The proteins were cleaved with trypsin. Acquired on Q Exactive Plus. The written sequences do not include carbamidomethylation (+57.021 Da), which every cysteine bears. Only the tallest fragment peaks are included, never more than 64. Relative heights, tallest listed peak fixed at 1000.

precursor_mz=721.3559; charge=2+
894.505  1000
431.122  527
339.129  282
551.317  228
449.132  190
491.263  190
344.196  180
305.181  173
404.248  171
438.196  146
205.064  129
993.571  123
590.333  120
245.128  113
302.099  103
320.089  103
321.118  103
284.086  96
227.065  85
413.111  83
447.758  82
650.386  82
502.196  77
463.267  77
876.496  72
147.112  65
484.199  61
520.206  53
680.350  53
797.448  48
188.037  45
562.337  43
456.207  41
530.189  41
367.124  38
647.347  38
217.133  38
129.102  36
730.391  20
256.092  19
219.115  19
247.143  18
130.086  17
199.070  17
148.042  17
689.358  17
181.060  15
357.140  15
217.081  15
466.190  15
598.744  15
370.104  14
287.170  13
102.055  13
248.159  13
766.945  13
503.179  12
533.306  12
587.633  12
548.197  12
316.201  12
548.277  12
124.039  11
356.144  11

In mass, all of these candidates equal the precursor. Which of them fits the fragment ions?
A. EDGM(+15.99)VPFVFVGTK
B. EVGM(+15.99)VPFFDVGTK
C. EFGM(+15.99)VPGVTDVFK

A; EDGM(+15.99)VPFVFVGTK. Ion matches (b and y): 13 for A, 4 for B and 1 for C.

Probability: 0.99
Explained peaks:
y(1): 147.112
y(2): 248.159
y(3): 305.181
y(4): 404.248
y(5): 551.317
y(6): 650.386
y(7): 797.448
y(8): 894.505
y(8)++: 447.758
y(9): 993.571
b(3): 302.099
b(4): 449.132
b(5): 548.197
y(1)-H2O: 129.102
y(1)-NH3: 130.086
y(3)-H2O: 287.170
y(5)-H2O: 533.306
y(8)-H2O: 876.496
b(2)-H2O: 227.065
b(3)-H2O: 284.086
b(4)-H2O: 431.122
b(5)-CH4SO: 484.199
b(5)-H2O: 530.189
a(1): 102.055
a(2): 217.081
a(5): 520.206
prec-CH4SO++: 689.358
internal GM(+15.99): 205.064
internal PF-CO: 217.133
internal PF: 245.128
internal FV: 247.143
internal DGM(+15.99): 320.089
internal VPF: 344.196
internal PFVF: 491.263
internal PFVFV: 590.333